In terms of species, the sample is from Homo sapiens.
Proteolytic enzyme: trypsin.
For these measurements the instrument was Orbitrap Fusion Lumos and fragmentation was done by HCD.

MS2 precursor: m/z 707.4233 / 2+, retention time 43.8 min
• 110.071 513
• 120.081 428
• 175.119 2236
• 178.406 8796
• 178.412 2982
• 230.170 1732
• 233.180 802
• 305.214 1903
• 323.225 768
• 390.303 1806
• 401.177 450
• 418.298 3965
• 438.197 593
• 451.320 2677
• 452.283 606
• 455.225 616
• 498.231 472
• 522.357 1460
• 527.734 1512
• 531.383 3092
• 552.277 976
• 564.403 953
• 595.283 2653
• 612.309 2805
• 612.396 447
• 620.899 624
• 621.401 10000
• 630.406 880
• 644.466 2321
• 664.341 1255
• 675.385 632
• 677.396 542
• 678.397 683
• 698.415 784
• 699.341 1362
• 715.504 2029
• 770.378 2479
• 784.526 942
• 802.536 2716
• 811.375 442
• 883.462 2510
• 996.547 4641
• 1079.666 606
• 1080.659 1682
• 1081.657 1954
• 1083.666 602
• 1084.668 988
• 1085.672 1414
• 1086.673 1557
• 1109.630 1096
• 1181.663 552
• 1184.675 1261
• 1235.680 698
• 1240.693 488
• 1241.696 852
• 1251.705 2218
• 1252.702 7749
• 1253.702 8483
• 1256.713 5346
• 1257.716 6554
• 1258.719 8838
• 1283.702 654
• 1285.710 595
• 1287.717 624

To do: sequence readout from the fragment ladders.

Precursor m/z = 707.4233, charge = 2+, neutral mass = 1412.832 Da.

y ladder (C-terminus first), start = water + proton (19.018):
y1 175.119: +156.101 = R
y 612.309: +437.190 = residues not identified by this step
y 699.341: +87.032 = S
y 770.378: +71.037 = A
y 883.462: +113.084 = L/I
y 996.547: +113.085 = L/I
MH+ - last y ion: 417.29 = L/I with the terminal +304.21

The b series goes from the N-terminus, and its starting value is a proton (1.007):
b1 418.298: +417.291 = L/I with the terminal +304.21
b2 531.383: +113.085 = L/I
b3 644.466: +113.083 = L/I
b4 715.504: +71.038 = A
b5 802.536: +87.032 = S

Together the steps give [TMTpro]-LLLAS[437.190]R, with each open stretch written as its mass. Any L could be I.

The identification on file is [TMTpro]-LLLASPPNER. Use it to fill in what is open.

- PPNE: calculated 437.191, observed 437.190
The whole peptide comes to 1412.831 Da, against 1412.832 measured.

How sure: high
Identified fragments: 996.547 is y9, 418.298 is b1, 531.383 is b2, 612.309 is y5, 802.536 is b5, 595.283 is y5-17, 883.462 is y8, 770.378 is y7, 644.466 is b3, 175.119 is y1, 715.504 is b4, 305.214 is intact tag, 390.303 is a1, 699.341 is y6, 784.526 is b5-18, 698.415 is precursor-18^2+, 438.197 is internal PPNE, 498.231 is y4-17, 401.177 is y3-17